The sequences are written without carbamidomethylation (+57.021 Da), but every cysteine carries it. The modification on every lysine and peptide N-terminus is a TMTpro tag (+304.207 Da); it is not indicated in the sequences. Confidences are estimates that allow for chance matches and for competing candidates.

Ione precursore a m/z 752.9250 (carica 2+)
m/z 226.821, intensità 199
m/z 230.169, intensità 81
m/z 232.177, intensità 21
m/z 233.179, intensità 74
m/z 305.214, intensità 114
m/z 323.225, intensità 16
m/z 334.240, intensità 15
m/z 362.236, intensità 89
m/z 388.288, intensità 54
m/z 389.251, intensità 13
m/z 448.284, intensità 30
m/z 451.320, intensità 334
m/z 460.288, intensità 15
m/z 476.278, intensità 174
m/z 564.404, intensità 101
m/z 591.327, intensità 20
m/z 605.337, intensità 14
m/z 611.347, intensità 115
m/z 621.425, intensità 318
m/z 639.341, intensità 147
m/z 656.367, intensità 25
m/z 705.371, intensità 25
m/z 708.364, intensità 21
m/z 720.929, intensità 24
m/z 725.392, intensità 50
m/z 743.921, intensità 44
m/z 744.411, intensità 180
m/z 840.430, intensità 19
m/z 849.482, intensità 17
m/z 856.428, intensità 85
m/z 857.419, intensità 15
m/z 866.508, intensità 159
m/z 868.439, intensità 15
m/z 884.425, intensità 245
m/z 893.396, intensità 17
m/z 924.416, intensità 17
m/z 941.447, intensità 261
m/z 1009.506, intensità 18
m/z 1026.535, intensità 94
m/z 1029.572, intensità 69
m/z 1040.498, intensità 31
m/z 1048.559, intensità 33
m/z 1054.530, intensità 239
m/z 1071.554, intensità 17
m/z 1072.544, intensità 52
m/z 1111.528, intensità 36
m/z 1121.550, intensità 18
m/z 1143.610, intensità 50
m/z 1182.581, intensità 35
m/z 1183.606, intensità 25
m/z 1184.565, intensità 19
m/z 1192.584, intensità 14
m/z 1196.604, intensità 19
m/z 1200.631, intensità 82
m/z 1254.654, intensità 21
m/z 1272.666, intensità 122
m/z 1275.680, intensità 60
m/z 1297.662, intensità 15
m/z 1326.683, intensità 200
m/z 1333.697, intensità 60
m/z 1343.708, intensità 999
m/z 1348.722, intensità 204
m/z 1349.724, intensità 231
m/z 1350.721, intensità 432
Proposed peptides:
#1 GNYNMGLK [0.99]
Modifications: only the fixed ones; Mass error: -0.7 ppm; Explained intensity: 46%; Bond coverage: 6 of 7; Protein: Large ribosomal subunit protein uL5 (rplE, Q6MJ25); Location: 126-133; Taxon: Bdellovibrio bacteriovorus
Peak annotations: y1 (451.320), y3 (621.425), b6 (941.447), b5 (884.425), b7 (1054.530), precursor-NH3 2+ (744.411), b2 (476.278), y5 (866.508), b3 (639.341), a3 (611.347), cleaved tag (305.214), y2 (564.404), a7 (1026.535), b1 (362.236), a5 (856.428), y6 (1029.572), y7 (1143.610), precursor-H2O 2+ (743.921), a2 (448.284), b6-NH3 (924.416), y5-NH3 (849.482), a1 (334.240)

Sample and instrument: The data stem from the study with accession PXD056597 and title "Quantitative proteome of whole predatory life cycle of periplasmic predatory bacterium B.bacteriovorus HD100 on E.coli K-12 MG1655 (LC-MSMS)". The biological material was derived from Bdellovibrio bacteriovorus HD100. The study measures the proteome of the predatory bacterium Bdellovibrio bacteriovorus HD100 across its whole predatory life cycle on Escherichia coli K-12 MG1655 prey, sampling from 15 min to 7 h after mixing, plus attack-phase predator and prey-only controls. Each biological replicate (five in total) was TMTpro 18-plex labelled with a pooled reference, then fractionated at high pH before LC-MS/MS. Sample conditions: strain: HD100 and K-12 MG1655; material: cell pellet; genotype: wild type; medium: Ca/HEPES buffer. Digestion was done with trypsin. What were the spectra measured on? Orbitrap Fusion Lumos.